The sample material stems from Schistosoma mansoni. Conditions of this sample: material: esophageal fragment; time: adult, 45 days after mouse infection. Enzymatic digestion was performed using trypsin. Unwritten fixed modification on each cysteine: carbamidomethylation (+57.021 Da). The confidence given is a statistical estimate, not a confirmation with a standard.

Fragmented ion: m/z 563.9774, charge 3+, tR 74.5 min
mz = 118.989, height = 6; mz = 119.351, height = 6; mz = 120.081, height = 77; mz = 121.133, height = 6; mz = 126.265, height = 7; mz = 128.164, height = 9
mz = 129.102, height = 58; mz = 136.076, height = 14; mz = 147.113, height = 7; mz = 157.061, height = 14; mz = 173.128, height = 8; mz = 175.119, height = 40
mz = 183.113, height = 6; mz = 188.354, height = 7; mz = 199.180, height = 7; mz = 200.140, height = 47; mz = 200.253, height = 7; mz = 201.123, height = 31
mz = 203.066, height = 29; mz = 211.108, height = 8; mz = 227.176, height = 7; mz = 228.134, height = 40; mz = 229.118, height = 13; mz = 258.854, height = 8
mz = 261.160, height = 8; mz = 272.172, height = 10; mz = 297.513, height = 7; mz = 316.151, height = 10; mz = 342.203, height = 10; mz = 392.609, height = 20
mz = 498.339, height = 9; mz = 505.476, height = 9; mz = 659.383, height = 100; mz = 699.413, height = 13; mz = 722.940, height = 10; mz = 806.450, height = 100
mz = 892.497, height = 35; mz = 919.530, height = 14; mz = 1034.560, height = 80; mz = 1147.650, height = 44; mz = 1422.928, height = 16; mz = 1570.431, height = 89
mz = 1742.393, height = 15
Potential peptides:
#1 SDLNILDLFGGELKR (confident, 99%)
Mods: none; Chemical formula: C75H124N20O24; Calculated mass: 1688.9097 Da; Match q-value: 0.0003; Observed mass: 1688.910 Da
Ion assignments: {"120.081": "imm(F)", "175.119": "y(1)", "199.180": "internal IL-CO", "200.140": "y(3)-NH3^2", "201.123": "internal DL-CO", "203.066": "b(2)", "227.176": "internal IL", "228.134": "internal LN", "229.118": "internal DL", "261.160": "internal LF", "316.151": "b(3)", "342.203": "internal ILD", "659.383": "y(6)", "806.450": "y(7)", "919.530": "y(8)", "1034.560": "y(9)", "1147.650": "y(10)"}